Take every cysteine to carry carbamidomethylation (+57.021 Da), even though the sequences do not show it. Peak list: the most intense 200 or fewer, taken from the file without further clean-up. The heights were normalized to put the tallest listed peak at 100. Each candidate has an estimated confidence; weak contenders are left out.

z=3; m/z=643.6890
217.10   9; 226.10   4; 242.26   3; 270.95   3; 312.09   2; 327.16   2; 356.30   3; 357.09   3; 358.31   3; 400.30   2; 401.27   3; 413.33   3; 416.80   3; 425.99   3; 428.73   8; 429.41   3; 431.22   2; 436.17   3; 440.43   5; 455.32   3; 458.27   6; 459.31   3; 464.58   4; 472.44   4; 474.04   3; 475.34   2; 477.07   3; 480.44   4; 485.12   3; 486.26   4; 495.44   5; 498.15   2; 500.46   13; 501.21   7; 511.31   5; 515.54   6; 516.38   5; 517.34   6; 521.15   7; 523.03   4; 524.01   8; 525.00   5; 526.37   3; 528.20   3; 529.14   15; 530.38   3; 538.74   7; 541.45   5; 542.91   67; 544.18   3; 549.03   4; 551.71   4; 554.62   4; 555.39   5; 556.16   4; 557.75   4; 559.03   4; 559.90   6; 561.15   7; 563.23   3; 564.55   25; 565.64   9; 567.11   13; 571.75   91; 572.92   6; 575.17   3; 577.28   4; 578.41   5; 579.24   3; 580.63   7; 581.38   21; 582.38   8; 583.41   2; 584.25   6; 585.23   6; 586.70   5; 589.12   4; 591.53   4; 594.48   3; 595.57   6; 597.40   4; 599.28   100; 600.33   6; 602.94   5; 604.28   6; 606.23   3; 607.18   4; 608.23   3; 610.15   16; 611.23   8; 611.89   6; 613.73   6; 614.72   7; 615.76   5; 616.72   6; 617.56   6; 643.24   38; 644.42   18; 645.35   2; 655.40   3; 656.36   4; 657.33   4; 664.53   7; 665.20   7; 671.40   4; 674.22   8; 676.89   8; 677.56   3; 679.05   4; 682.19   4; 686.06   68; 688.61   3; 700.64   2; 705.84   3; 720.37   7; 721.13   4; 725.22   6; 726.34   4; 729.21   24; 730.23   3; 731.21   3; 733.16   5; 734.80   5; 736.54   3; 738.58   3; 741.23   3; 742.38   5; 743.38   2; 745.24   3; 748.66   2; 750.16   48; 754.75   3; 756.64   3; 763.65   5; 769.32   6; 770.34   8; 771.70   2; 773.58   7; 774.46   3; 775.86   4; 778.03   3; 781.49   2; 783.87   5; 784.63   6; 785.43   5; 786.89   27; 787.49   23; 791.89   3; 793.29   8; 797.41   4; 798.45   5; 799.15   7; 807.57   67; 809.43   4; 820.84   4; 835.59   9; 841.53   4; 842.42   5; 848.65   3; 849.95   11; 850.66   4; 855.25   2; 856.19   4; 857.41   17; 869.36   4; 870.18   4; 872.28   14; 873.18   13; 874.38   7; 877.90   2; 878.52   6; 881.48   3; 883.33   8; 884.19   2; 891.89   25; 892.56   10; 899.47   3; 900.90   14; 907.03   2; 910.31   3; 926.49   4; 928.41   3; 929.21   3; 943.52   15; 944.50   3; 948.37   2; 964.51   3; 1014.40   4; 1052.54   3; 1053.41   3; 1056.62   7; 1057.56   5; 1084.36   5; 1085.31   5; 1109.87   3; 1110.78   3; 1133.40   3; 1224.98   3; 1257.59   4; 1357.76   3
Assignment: TDVDKDAQLAVRPYPLK
Chance of being right: 0.99
Elemental formula: C86H141N23O27
Precursor error: +4.4 ppm
Matched intensity: 36%
Cleavages seen: 12 of 16
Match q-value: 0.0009
Source protein: Resistance to glucose repression protein 1 (REG1, Q00816)
Organism: Saccharomyces cerevisiae
Observed mass: 1928.045 Da
Interpreted peaks: 599.28 = y5-18; 571.75 = y15^3+; 686.06 = y12^2+; 807.57 = y14^2+; 750.16 = y13^2+; 786.89 = b14^2+; 891.89 = b16^2+; 857.41 = y15^2+; 610.15 = y16^3+; 529.14 = b10^2+ or y9^2+; 943.52 = y8; 872.28 = y7; 500.46 = y13^3+; 217.10 = b2; 835.59 = b15^2+; 676.89 = y12-18^2+; 674.22 = b6; 600.33 = y5-18 M+1; 559.03 = b5; 944.50 = y8 M+1; 745.24 = b7

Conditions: Source organism: Saccharomyces cerevisiae. The digesting enzyme was trypsin. Fragment m/z values are accurate only to about 0.5.